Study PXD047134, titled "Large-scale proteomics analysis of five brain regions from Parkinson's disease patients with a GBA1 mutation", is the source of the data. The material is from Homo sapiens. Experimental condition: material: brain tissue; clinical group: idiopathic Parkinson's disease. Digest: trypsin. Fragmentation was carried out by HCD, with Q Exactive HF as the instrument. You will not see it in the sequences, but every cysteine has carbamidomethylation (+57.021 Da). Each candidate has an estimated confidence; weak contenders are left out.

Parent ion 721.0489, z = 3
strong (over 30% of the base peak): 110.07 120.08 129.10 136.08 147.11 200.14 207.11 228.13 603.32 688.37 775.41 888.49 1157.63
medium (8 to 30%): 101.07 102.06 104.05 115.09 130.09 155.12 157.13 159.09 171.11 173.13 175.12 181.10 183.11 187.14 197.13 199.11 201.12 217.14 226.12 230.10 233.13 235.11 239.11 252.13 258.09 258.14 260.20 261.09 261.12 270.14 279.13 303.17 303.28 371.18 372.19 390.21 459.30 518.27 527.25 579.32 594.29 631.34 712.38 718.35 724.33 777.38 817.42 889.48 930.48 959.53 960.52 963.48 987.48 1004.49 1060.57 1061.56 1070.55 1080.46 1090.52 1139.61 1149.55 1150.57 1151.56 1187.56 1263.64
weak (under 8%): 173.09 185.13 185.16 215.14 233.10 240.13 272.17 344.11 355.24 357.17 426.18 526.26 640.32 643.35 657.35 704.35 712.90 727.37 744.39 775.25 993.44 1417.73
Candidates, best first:
1. NLGSTALSPYPTAISGLQSQR	high, 99%
PTMs: none; Elemental formula: C93H153N27O32; Error: +3.4 ppm; Bond coverage: 15 of 20; Source protein: Voltage-dependent L-type calcium channel subunit beta-4 (CACNB4, O00305); Residues: 417-437; Stretches of unproven order: N1-L2, G3-S4, T5-L7, P9-Y10
Labelled peaks: {"Imm-Q": 101.07, "Imm-Y": 136.08, "y1": 175.12, "a2": 200.14, "b2": 228.13, "int LGS-H2O": 240.13, "int PTA-H2O": 252.13, "int LGS": 258.14, "int PTA": 270.14, "y2": 303.17, "b4": 372.19, "y3": 390.21, "y4": 518.27, "b6-H2O": 526.26, "b6-NH3": 527.25, "y11^2+": 579.32, "y5": 631.34, "b7-NH3": 640.32, "b7": 657.35, "y6": 688.37, "b8-NH3": 727.37, "b8": 744.39, "y7": 775.41, "y8": 888.49, "y18-NH3^2+": 930.48, "y9": 959.53, "b10-NH3": 987.48, "b10": 1004.49, "y10": 1060.57, "y11-H2O": 1139.61, "y11": 1157.63, "y13": 1417.73}